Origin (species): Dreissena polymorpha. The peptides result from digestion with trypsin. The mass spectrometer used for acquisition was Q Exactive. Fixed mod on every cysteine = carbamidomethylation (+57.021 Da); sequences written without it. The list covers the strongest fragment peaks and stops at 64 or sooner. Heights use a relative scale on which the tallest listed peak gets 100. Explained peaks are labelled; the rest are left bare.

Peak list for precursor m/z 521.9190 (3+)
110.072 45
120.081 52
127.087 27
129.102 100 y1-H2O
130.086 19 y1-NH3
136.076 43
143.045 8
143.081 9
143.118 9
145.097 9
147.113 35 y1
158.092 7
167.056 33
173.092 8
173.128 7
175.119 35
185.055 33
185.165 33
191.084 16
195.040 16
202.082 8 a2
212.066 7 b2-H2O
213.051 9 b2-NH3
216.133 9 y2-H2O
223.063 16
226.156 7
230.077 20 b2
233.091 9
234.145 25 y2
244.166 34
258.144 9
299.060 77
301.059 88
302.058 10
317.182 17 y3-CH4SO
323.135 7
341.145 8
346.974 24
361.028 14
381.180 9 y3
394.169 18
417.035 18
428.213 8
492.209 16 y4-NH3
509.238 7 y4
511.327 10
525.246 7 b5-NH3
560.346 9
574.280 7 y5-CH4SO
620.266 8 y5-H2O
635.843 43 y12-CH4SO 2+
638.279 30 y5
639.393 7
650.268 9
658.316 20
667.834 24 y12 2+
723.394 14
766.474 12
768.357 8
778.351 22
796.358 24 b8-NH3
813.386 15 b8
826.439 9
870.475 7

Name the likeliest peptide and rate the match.
1. DNGVRPSSLEQM(+15.99)SK: 99%

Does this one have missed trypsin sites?
Zero missed sites.

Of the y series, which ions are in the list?
y1, y2, y3, y4, y5 and y12.

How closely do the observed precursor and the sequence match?
The calculated m/z equals 521.9192; accordingly, the error equals -0.4 ppm.

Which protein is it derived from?
Trifunctional enzyme subunit beta, mitochondrial (DPMN_081058, A0A9D3Y8A4), residues 273 to 286 (other genes whose proteins hold it: 1).